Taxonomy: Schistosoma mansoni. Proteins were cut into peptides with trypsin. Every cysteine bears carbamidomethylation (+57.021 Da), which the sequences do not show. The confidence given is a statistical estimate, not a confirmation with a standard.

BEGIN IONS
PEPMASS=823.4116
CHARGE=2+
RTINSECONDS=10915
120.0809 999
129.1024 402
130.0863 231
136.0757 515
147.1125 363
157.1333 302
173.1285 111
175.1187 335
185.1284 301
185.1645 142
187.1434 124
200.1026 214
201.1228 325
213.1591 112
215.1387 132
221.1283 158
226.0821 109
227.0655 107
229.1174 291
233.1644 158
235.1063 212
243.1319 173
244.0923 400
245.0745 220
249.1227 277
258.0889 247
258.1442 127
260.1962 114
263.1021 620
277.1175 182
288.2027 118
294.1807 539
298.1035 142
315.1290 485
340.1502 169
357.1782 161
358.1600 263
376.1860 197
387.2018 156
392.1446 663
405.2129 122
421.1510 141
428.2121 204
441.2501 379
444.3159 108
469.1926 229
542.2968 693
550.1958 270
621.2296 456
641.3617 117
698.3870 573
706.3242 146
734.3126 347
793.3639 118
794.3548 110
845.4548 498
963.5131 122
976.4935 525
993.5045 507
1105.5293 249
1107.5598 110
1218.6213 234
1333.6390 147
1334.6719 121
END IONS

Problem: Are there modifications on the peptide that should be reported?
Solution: No reportable modification.

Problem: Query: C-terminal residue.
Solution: K, that is, lysine.

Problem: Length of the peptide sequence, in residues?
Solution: Length: 14 residues.

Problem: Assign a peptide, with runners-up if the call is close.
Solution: IAQDLEMFGVTFFK
Match confidence: 0.90
Close rivals: none close

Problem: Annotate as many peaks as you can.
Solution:
120.0809	imm. F
129.1024	y1-18
130.0863	y1-17
147.1125	y1
157.1333	a2
185.1284	b2
258.1442	internal-GVT
294.1807	y2
315.1290	internal-AQD
340.1502	internal-DLE-18
357.1782	internal-QDL
358.1600	internal-DLE
405.2129	internal-FGVT
428.2121	b4
441.2501	y3
542.2968	y4
641.3617	y5
698.3870	y6
845.4548	y7
976.4935	y8
1105.5293	y9
1218.6213	y10
1333.6390	y11